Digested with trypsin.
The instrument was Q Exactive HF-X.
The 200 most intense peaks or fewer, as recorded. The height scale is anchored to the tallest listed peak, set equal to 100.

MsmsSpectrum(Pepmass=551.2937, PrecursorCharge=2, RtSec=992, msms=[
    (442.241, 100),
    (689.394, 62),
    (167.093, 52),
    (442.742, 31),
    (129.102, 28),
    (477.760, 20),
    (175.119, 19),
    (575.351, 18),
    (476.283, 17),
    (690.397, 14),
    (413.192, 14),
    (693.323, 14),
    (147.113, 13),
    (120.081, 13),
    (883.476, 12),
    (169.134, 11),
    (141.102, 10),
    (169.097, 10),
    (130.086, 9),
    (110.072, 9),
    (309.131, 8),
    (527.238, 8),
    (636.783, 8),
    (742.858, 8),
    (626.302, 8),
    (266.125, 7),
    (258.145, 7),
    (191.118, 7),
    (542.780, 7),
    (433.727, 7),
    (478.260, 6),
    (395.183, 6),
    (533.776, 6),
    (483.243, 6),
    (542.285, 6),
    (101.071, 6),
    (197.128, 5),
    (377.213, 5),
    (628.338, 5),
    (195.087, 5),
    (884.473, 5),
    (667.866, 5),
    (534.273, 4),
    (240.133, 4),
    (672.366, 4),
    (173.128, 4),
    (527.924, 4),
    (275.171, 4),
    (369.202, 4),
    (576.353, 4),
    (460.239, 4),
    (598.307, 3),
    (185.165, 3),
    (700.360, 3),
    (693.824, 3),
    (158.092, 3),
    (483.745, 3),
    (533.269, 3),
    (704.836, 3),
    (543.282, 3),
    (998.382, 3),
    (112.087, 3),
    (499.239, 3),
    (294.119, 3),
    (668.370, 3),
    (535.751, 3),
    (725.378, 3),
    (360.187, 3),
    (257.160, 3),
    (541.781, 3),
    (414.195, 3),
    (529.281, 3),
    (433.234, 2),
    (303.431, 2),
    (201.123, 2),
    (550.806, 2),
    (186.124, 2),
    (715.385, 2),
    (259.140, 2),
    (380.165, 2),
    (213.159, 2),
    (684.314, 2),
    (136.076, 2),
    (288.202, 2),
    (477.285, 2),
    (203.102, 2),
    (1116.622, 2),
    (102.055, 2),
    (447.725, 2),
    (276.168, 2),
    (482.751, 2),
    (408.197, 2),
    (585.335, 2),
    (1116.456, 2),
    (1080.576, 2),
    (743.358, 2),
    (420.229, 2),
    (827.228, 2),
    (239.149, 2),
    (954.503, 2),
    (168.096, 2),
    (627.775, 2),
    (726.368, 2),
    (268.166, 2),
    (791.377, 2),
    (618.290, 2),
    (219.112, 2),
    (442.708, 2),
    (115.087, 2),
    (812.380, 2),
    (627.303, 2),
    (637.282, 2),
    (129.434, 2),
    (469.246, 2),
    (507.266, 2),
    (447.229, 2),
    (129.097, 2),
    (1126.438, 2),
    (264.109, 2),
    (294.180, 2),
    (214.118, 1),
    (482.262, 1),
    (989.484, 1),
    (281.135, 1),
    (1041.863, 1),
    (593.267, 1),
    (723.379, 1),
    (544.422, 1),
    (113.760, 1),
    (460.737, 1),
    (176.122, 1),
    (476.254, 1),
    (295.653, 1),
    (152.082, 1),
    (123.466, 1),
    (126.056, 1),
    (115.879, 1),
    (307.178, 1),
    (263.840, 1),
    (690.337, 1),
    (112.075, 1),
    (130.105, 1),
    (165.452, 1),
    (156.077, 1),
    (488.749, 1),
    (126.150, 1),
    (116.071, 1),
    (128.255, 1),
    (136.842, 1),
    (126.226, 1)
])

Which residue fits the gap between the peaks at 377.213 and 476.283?
Difference 99.070, in line with valine (V) (residue mass 99.068).

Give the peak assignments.
110.072 immonium H, 112.087 immonium R-17, 120.081 immonium F, 158.092 y1-17, 173.128 int(VT-28), 175.119 y1, 176.122 y1+i, 186.124 int(NV-28), 191.118 a2, 201.123 int(VT), 203.102 int(TT), 214.118 int(NV), 219.112 b2, 259.140 y2-17, 266.125 int(AH[Carbamidomethyl]), 276.168 y2, 281.135 int(H[Carbamidomethyl]N-28), 309.131 int(H[Carbamidomethyl]N), 360.187 y3-17, 377.213 y3, 380.165 int(AH[Carbamidomethyl]N), 395.183 b3-18, 408.197 int(H[Carbamidomethyl]NV), 413.192 b3, 414.195 b3+i, 433.234 y7-18^2, 433.727 y7-17^2, 442.241 y7^2, 442.742 y7^2+i, 469.246 y8-17^2, 476.283 y4, 477.285 y4+i, 477.760 y8^2, 478.260 y8^2+i, 499.239 a4, 507.266 int(H[Carbamidomethyl]NVV), 527.238 b4, 542.285 precursor-18^2, 542.780 precursor-17^2, 543.282 precursor-17^2+i, 575.351 y5, 576.353 y5+i, 598.307 a5, 626.302 b5, 627.303 b5+i, 672.366 y6-17, 689.394 y6, 690.397 y6+i, 725.378 b6, 883.476 y7, 884.473 y7+i, 954.503 y8

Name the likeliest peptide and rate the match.
FAH[Carbamidomethyl]NVVTTR (0.90)

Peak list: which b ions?
b2, b3, b4, b5 and b6.